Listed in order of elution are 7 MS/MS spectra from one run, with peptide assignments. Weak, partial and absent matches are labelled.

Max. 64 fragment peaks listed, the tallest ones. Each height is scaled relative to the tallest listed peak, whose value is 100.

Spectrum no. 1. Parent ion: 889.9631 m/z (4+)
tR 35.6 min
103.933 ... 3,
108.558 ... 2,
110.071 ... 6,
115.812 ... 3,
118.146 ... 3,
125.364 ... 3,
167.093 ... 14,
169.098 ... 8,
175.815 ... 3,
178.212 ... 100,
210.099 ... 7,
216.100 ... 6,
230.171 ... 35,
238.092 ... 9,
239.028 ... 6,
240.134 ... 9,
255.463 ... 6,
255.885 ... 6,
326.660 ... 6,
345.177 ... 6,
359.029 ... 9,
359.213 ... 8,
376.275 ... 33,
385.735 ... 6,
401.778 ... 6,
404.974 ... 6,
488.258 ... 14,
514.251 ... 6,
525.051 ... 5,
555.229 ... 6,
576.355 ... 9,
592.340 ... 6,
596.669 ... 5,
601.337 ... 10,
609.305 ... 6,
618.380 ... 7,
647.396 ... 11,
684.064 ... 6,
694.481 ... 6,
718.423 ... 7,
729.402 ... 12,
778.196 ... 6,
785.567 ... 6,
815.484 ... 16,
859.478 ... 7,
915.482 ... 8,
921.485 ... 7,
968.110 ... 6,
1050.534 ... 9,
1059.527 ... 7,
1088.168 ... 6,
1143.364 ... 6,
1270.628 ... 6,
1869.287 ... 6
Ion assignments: internal GSA at 216.100 | whole tag at 230.171 | internal APA at 240.134 | b1 at 359.213 | y1 at 376.275 | b2 at 488.258 | y3 at 576.355 | b3 at 601.337 | y4 at 647.396 | y5 at 718.423 | b4 at 729.402 | y6 at 815.484 | b14^2 at 921.485 | b16^2 at 1050.534 | b8 at 1059.527
What it could be:
- (+229.16)-EELQAN(+0.98)GSAPAADK(+229.16)EEPASGSAATPAAAEK(+229.16) | 85%
Mass error: +2.4 ppm

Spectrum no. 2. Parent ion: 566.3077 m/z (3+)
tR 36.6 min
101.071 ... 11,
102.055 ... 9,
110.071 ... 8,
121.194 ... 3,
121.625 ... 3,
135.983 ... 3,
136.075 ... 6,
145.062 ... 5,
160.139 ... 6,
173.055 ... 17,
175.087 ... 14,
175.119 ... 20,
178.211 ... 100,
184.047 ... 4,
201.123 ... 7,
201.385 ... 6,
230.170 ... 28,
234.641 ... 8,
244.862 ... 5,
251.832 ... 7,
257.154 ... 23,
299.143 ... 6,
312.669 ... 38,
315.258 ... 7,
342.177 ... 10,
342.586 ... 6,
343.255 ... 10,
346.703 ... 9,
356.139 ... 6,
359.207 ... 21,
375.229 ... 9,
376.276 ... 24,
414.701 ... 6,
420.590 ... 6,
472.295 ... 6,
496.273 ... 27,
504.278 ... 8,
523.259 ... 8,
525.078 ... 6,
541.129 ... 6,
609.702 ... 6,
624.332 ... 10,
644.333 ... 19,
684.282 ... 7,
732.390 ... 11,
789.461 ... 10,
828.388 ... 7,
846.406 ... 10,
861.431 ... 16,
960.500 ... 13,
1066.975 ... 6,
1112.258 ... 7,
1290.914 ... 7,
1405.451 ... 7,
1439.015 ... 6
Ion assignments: imm Q at 101.071 | imm E at 102.055 | imm H at 110.071 | y1 at 175.119 | whole tag at 230.170 | b3^2 at 312.669 | b2 at 496.273 | y4 at 504.278 | b3 at 624.332 | y6 at 732.390 | y7 at 861.431 | y8 at 960.500
What it could be:
- (+229.16)-EHQLVEVEETVR | 99%
Mass error: +1.1 ppm | Cleavage: one end was not made by the enzyme

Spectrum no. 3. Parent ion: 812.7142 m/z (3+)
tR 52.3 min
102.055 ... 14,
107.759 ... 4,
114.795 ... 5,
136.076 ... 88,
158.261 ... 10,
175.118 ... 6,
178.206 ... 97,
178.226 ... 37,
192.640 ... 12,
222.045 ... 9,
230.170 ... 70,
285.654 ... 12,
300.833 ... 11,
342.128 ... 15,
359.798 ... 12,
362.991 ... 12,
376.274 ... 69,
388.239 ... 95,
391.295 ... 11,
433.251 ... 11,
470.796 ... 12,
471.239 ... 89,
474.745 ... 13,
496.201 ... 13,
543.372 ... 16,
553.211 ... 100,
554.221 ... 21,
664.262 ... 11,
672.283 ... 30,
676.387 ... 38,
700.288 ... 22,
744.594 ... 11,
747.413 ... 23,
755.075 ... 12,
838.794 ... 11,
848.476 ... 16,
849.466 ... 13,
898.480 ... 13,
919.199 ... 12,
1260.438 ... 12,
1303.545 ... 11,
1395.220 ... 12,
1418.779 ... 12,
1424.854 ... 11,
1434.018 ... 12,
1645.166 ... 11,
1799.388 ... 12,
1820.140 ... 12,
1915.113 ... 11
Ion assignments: imm E at 102.055 | imm Y at 136.076 | whole tag at 230.170 | y1 at 376.274 | b2 at 496.201 | b3 at 553.211 | y4 at 676.387 | b4 at 700.288 | y5 at 747.413 | y6 at 848.476
What it could be:
- (+229.16)-DC(+47.98)GFPDEGEYVVTAGQDK(+229.16) | 40%

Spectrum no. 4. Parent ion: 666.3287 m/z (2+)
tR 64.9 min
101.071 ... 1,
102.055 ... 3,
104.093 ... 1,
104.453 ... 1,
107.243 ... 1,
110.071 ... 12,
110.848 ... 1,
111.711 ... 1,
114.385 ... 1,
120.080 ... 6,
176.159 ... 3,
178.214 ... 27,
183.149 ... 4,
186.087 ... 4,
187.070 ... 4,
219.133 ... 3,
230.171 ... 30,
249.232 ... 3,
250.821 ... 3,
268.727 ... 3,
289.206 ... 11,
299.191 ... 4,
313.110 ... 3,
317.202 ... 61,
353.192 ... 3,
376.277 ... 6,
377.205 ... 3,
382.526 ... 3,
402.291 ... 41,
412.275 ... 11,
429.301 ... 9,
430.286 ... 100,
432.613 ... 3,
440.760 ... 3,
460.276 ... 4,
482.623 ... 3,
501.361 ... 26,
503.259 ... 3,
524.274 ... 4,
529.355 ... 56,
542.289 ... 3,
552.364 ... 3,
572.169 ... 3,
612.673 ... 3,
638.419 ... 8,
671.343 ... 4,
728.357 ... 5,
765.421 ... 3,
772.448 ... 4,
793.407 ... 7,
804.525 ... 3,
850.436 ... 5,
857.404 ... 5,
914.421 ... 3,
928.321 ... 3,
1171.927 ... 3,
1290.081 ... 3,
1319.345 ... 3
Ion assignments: imm Q at 101.071 | imm E at 102.055 | imm F at 120.080 | y2 at 219.133 | whole tag at 230.171 | b1 at 377.205 | b2-CH4SO at 460.276 | b2 at 524.274 | b3 at 671.343 | b4 at 728.357 | b5-CH4SO at 793.407 | b5 at 857.404 | b6 at 914.421
What it could be:
- (+229.16)-M(+15.99)FFGEGQASL | 85%
Mass error: -0.1 ppm | Cleavage: one end was not made by the enzyme

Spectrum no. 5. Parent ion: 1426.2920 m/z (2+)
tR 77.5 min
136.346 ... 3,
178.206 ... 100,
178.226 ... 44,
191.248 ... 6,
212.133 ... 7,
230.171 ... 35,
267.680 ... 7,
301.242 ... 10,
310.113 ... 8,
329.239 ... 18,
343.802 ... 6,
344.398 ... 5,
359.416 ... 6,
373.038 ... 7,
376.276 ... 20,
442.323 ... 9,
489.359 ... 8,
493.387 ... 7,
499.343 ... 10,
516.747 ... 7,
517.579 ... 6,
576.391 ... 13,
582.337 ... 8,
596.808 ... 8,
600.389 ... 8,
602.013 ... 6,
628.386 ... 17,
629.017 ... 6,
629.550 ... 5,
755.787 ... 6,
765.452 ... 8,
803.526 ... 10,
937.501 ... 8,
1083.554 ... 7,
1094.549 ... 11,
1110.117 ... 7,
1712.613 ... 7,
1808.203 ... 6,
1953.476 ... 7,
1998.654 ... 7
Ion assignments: whole tag at 230.171 | a1 at 301.242 | internal HGD at 310.113 | b1 at 329.239 | y1 at 376.276 | b2 at 442.323 | y2 at 489.359 | b3 at 499.343 | y3 at 576.391 | a4 at 600.389 | b4 at 628.386 | b5 at 765.452 | y6 at 803.526 | b7 at 937.501
What it could be:
- (+229.16)-VLGEHGDSSVPVWSGVNVAGVSLK(+229.16) | 90%
Mass error: +1.7 ppm | Cleavage: one end was not made by the enzyme

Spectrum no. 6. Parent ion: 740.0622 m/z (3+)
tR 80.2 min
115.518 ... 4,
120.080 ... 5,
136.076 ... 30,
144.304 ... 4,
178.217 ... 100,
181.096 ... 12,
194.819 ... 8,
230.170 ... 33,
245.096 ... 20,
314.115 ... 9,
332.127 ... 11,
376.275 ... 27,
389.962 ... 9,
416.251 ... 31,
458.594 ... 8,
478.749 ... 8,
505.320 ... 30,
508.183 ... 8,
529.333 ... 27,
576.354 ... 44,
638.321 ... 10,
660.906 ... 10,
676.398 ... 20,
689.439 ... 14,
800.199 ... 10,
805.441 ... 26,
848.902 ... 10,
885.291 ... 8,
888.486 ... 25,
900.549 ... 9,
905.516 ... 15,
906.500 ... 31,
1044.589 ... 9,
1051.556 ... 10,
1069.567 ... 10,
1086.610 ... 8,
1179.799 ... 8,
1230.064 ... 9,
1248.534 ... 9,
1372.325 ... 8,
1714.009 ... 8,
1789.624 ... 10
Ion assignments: imm F at 120.080 | imm Y at 136.076 | whole tag at 230.170 | internal PM(+15.99) at 245.096 | internal PM(+15.99)S-H2O at 314.115 | internal PM(+15.99)S at 332.127 | y1 at 376.275 | b1 at 416.251 | y2 at 505.320 | b2 at 529.333 | y3 at 576.354 | b3 at 676.398 | y4 at 689.439 | b4 at 805.441 | b5-H2O at 888.486 | y6 at 905.516 | b5 at 906.500 | b6-H2O at 1051.556 | b6 at 1069.567
What it could be:
- (+229.16)-WLFETYPM(+15.99)SELAEK(+229.16) | 85%
Mass error: +9.7 ppm

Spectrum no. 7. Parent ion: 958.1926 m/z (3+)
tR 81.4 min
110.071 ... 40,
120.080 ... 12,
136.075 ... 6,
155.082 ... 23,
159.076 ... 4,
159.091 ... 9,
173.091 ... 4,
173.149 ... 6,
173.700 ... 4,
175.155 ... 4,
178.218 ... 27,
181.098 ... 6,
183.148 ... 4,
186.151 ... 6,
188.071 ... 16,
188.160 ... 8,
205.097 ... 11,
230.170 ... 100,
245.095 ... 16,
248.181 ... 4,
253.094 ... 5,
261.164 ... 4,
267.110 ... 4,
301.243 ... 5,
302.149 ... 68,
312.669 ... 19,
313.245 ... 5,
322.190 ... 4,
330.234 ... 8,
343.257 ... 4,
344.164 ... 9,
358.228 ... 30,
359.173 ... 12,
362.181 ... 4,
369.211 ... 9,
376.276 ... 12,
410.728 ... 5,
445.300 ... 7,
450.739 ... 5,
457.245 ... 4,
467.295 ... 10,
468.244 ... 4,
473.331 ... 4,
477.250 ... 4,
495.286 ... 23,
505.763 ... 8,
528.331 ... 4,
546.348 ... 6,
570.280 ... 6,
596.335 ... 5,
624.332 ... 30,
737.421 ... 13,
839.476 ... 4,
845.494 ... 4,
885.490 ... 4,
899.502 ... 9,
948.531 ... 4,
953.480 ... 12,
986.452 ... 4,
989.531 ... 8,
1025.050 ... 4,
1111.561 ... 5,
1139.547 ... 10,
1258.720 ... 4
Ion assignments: imm H at 110.071 | imm F at 120.080 | internal GP at 155.082 | imm W at 159.091 | y1 at 205.097 | whole tag at 230.170 | internal PM(+15.99) at 245.095 | internal HE at 267.110 | y2 at 302.149 | b3^2 at 312.669 | a1 at 330.234 | internal PM(+15.99)V at 344.164 | b1 at 358.228 | y3 at 359.173 | b4^2 at 369.211 | b5-H2O^2 at 410.728 | internal SK(+229.16) at 445.300 | internal PM(+15.99)VL at 457.245 | a2 at 467.295 | b6-H2O^2 at 468.244 | b6^2 at 477.250 | b2 at 495.286 | b7^2 at 505.763 | internal TSK(+229.16)-H2O at 528.331 | internal TSK(+229.16) at 546.348 | b8^2 at 570.280 | a3 at 596.335 | b3 at 624.332 | b4 at 737.421 | b12^2 at 899.502 | b6 at 953.480 | a8 at 1111.561 | b8 at 1139.547
What it could be:
- (+229.16)-QHEITDGEITSK(+229.16)PM(+15.99)VLFLGPW | 85%
Mass error: +10.9 ppm | Cleavage: one end was not made by the enzyme

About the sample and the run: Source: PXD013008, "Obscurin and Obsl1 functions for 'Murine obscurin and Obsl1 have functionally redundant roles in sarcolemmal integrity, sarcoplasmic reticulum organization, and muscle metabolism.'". Organism of origin: Mus musculus. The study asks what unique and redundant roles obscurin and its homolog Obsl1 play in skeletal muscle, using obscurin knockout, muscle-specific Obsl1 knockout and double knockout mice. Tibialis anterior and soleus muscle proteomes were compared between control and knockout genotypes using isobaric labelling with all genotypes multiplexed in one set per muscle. Sample conditions: run type: fraction series; material: tibialis anterior muscle. Proteins were digested with trypsin. Fragment spectra were generated by HCD and measured on LTQ Orbitrap Elite.